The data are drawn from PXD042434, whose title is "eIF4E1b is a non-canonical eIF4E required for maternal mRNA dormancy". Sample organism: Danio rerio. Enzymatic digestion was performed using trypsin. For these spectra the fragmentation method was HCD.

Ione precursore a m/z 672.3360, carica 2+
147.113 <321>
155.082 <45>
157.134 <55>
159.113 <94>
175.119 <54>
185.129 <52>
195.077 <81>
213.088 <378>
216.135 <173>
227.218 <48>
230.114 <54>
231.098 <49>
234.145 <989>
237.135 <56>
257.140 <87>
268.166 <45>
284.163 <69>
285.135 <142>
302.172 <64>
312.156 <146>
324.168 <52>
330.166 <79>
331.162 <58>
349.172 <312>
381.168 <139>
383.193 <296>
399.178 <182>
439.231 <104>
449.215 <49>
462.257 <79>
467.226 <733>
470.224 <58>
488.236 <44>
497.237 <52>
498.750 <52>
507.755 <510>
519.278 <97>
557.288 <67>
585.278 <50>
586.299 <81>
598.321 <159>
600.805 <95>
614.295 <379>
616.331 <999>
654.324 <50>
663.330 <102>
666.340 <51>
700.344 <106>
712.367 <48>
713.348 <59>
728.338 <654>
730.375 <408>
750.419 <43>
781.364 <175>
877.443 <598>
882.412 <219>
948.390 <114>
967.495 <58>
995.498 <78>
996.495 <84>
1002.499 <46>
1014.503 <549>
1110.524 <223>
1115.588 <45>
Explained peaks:
147.113	y_1+ +K
234.145	y_2+ +S
349.172	y_3+ +D
462.257	y_4+ +L
519.278	y_5+ +G
616.331	y_6+ +P
730.375	y_7+ +N
877.443	y_8+ +F
1014.503	y_9+ +H
507.755	y_9++
557.288	y_10++ +V
600.805	y_11++ +S
231.098	b_2+ +[Acetyl]-TS
330.166	b_3+ +V
467.226	b_4+ +H
614.295	b_5+ +F
728.338	b_6+ +N
882.412	b_8+ +PG
995.498	b_9+ +L
1110.524	b_10+ +D
216.135	y_2-H2O+
331.162	y_3-H2O+
598.321	y_6-H2O+
712.367	y_7-H2O+
713.348	y_7-NH3+
996.495	y_9-H2O+
498.750	y_9-H2O++
213.088	b_2-H2O+
312.156	b_3-H2O+
449.215	b_4-H2O+
302.172	a_3+
439.231	a_4+
586.299	a_5+
700.344	a_6+
663.330	parent-H2O++
155.082	int PG
237.135	int VH
257.140	int HF-CO
268.166	int PGL
285.135	int HF
324.168	int SVH
383.193	int PGLD
399.178	int HFN
470.224	int PGLDS
Leading candidate: [Acetyl]-TSVHFNPGLDSK (firm, 99%)
Mods: acetylation on the N-terminus
Chemical formula: C59H90N16O20
Calculated mass: 1342.6517 Da
Precursor error: +4.3 ppm
Share of listed intensity explained: 88%
Backbone bonds with an ion: 11 of 11
Neutral mass: 1342.657 Da
Order taken from the database: none